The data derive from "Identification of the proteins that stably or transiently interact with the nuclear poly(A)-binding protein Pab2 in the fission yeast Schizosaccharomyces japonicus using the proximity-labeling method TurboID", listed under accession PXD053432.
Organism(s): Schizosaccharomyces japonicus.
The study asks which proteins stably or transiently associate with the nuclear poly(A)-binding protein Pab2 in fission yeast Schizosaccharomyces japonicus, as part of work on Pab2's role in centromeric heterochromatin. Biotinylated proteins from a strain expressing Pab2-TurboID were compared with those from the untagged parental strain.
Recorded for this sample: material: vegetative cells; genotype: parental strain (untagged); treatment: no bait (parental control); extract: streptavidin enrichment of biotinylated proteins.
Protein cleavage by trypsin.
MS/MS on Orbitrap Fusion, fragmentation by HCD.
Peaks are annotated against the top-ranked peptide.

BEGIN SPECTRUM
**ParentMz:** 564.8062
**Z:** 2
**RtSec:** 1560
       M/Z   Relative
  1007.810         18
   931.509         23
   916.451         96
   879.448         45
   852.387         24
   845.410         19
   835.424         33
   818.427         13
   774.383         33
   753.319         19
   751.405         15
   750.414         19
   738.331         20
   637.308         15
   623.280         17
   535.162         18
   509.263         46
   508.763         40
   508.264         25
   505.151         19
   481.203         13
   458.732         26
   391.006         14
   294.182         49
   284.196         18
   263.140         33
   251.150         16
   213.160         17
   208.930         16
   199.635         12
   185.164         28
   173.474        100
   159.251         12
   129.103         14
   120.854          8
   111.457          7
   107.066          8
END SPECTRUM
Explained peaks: 294.182 = y2 +FK; 637.308 = y5 +VED; 774.383 = y6 +H; 845.410 = y7 +A; 916.451 = y8 +A; 458.732 = y8²⁺; 508.264 = y9²⁺ +V; 213.160 = b2 +IV; 284.196 = b3 +A; 835.424 = b8; 129.103 = y1-H2O; 185.164 = a2; 481.203 = int HVED
Proposed sequence: IVAAHVEDFK [99%]
Modified residues: none; Elemental formula: C52H81N13O15; Calculated monoisotopic mass: 1127.5975 Da; Mass error: +0.3 ppm; Explained intensity: 41%; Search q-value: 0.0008; Protein: Riboflavin synthase (rib5, B6K2M4); Position in protein: 193-202; Neutral mass: 1127.598 Da; Stretches of unproven order: V6-D8, F9-K10